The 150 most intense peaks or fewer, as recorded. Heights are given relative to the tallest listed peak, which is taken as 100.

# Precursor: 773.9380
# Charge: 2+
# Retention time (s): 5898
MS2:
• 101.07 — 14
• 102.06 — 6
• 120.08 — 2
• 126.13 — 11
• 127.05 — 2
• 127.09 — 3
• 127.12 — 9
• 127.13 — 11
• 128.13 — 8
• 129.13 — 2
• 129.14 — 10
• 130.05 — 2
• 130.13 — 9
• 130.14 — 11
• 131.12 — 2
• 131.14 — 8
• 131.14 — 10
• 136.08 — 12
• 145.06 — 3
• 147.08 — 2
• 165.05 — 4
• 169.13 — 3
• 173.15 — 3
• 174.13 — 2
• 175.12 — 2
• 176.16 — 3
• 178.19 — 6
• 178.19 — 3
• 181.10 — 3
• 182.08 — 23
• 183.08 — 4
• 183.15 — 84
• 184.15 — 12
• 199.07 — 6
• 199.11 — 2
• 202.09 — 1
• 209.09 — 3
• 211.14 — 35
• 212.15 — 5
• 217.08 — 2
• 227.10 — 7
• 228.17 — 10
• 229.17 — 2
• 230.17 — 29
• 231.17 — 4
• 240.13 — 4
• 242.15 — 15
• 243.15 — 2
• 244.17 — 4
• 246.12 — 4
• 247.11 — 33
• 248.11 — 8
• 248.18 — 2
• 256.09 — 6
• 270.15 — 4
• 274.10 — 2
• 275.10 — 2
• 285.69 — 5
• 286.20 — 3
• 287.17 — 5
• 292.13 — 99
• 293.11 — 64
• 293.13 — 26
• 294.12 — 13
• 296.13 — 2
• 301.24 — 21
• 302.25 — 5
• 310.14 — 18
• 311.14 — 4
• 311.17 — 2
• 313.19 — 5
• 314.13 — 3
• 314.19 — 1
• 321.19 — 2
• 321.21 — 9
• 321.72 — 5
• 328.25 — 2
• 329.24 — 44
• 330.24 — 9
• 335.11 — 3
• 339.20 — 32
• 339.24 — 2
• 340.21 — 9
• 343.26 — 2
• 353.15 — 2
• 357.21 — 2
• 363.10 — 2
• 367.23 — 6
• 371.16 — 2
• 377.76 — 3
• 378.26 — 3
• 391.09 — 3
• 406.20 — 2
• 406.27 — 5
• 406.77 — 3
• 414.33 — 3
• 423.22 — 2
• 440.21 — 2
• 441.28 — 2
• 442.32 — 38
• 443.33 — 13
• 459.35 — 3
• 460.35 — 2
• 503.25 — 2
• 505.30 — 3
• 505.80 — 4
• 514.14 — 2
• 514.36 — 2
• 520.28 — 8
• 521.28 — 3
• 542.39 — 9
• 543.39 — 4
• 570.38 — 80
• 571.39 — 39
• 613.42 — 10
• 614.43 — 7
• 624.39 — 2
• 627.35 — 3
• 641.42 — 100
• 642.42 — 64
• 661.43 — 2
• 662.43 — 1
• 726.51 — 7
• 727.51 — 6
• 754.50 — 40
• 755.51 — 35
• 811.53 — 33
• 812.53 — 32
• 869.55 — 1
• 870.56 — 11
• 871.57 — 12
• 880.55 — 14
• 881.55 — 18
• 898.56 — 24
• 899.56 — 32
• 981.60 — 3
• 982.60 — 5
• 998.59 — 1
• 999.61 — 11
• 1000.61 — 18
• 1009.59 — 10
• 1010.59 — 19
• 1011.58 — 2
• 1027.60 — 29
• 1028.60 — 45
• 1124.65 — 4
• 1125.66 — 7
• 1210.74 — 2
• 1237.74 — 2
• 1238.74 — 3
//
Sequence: (tmt)-VLQALGSEPIQY (very strong, 99%)
Chemical formula: C68[13C]4H116N15[15N]O21 | Theoretical neutral mass: 1545.8605 Da | Precursor error: +0.6 ppm | Intensity explained: 79% | Bond coverage: 11 of 11 | Protein: Unconventional myosin-Ic (MYO1C, O00159) | Position in protein: 910-921 | Neutral mass: 1545.861 Da | Termini: one end was not made by the enzyme
Marked peaks:
* 101.07 = imm Q
* 102.06 = imm E
* 126.13 = reporter
* 127.05 = int GS-H2O
* 127.12 = reporter
* 127.13 = reporter
* 128.13 = reporter
* 129.13 = reporter
* 129.14 = reporter
* 130.13 = reporter
* 130.14 = reporter
* 131.14 = reporter
* 131.14 = reporter
* 136.08 = imm Y
* 145.06 = int GS
* 182.08 = y1
* 183.08 = y1+i
* 183.15 = int PI-CO
* 184.15 = int PI-CO+i
* 199.07 = int SE-H2O
* 199.11 = int EP-CO
* 209.09 = int EP-H2O
* 211.14 = int PI
* 212.15 = int PI+i
* 217.08 = int SE
* 227.10 = int EP
* 230.17 = whole tag
* 231.17 = whole tag+i
* 242.15 = int LQ
* 243.15 = int LQ+i
* 256.09 = int GSE-H2O
* 274.10 = int GSE
* 292.13 = y2-H2O
* 293.11 = y2-NH3
* 293.13 = y2-H2O+i
* 294.12 = y2-NH3+i
* 296.13 = int SEP-H2O
* 301.24 = a1
* 302.25 = a1+i
* 310.14 = y2
* 311.14 = y2+i
* 313.19 = int LQA
* 314.13 = int SEP
* 314.19 = int LQA+i
* 329.24 = b1
* 330.24 = b1+i
* 339.20 = int PIQ
* 340.21 = int PIQ+i
* 371.16 = int GSEP
* 406.20 = y3-NH3
* 414.33 = a2
* 423.22 = y3
* 442.32 = b2
* 443.33 = b2+i
* 503.25 = y4-NH3
* 520.28 = y4
* 521.28 = y4+i
* 542.39 = a3
* 543.39 = a3+i
* 570.38 = b3
* 571.39 = b3+i
* 613.42 = a4
* 614.43 = a4+i
* 624.39 = b4-NH3
* 641.42 = b4
* 642.42 = b4+i
* 726.51 = a5
* 727.51 = a5+i
* 754.50 = b5
* 755.51 = b5+i
* 811.53 = b6
* 812.53 = b6+i
* 870.56 = a7
* 871.57 = a7+i
* 880.55 = b7-H2O
* 898.56 = b7
* 999.61 = a8
* 1009.59 = b8-H2O
* 1027.60 = b8
* 1124.65 = b9
* 1237.74 = b10

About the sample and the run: The sample originates from Homo sapiens. Micro-dissected arteriolar rings lysed in urea/thiourea/CHAPS buffer, FASP tryptic digestion, TMT 10-plex labelling, pooled, high-pH reverse-phase offline fractionation, low-pH nano-LC-MS/MS with data-dependent top-15 HCD on Orbitrap. Proteins were proteolysed with trypsin. MS instrument: Q Exactive | fragmentation: HCD.